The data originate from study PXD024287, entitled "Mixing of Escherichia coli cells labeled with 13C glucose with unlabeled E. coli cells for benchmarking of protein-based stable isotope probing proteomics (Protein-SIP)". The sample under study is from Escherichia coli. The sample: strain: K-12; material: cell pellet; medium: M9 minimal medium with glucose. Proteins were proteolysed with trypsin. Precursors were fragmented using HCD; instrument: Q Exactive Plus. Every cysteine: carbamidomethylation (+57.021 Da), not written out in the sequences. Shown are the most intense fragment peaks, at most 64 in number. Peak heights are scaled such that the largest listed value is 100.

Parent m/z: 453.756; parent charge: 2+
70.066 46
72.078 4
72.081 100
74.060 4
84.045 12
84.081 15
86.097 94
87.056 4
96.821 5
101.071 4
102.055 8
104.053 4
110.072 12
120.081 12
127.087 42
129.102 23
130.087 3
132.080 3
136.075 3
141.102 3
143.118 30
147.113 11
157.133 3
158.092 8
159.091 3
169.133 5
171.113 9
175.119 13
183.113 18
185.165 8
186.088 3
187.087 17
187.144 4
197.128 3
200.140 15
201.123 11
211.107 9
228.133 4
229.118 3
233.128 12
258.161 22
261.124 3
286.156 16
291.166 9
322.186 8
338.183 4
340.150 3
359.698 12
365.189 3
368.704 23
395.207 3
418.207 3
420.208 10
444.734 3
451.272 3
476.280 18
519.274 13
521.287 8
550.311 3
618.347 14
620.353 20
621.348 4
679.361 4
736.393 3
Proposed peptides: {"GIPYTTVR": "medium"}
Labelled peaks: 70.066 = immonium P; 72.081 = immonium V; 74.060 = immonium T; 86.097 = immonium L/I; 136.075 = immonium Y; 143.118 = a2; 158.092 = y1-17; 171.113 = b2; 175.119 = y1; 183.113 = internal TV-18; 201.123 = internal TV; 233.128 = internal PY-28; 261.124 = internal PY; 359.698 = y6-18(2+); 368.704 = y6(2+); 476.280 = y4; 736.393 = y6
Looks chimeric with: VWVVEGSK (2+, m/z 452.25): 147.113 = y1; 286.156 = b2; 291.166 = y3; 420.208 = y4; 519.274 = y5; 618.347 = y6